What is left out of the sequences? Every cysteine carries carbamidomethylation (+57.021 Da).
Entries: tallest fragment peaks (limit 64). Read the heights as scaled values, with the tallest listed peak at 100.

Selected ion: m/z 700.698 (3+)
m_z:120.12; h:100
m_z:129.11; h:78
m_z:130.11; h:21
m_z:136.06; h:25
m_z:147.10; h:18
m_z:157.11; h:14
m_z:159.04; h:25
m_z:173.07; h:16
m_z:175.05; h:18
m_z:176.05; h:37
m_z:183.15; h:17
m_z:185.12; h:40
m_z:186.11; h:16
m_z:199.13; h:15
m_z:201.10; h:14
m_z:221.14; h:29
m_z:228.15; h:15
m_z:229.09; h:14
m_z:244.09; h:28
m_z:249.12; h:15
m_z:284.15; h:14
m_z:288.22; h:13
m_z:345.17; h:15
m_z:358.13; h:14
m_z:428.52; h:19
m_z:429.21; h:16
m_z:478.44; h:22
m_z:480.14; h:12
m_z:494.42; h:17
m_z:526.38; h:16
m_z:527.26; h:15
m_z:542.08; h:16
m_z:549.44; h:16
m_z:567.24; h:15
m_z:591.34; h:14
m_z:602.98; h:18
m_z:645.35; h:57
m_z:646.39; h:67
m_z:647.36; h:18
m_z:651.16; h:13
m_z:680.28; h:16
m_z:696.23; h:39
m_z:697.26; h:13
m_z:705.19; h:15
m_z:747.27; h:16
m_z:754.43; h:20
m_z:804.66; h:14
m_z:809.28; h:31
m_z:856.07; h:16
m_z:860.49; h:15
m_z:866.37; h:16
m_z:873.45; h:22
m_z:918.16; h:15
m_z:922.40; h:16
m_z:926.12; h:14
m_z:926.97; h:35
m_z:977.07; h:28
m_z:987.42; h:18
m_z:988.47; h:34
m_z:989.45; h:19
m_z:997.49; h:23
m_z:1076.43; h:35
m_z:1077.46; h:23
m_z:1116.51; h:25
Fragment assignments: y1 147.10 | y4 567.24 | y5 680.28 | y7 866.37 | y9 1076.43 | y10++ 602.98 | y12++ 705.19 | y13++ 754.43 | y16++ 926.97 | y17++ 977.07 | b2 249.12 | y1-H2O 129.11 | b3-H2O 345.17 | a2 221.14 | b15++ or y15-H2O++ 860.49 | imm(F) 120.12 | imm(W) 159.04 | y9 isotope 1077.46
Match: FTNETVGFKPIADIWSFK
Confidence in the match: near certain
Competing matches: none
Mods: none
Elemental formula: C101H146N22O27
Calculated monoisotopic mass: 2099.0728 Da
Explained intensity: 35%
Backbone bonds with an ion: 10 of 17
Neutral mass: 2099.072 Da
Order taken from the database: N3-T5, G7-F8, P10-I11, A12-D13, W15-F17

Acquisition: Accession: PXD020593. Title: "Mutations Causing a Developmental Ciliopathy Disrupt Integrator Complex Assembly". Species listed for the study: Drosophila melanogaster and Homo sapiens. Conditions of this sample: strain: S2. Digestion was done with trypsin. Acquisition was done on Orbitrap Fusion. MS2 resolution: low (0.5 m/z tolerance).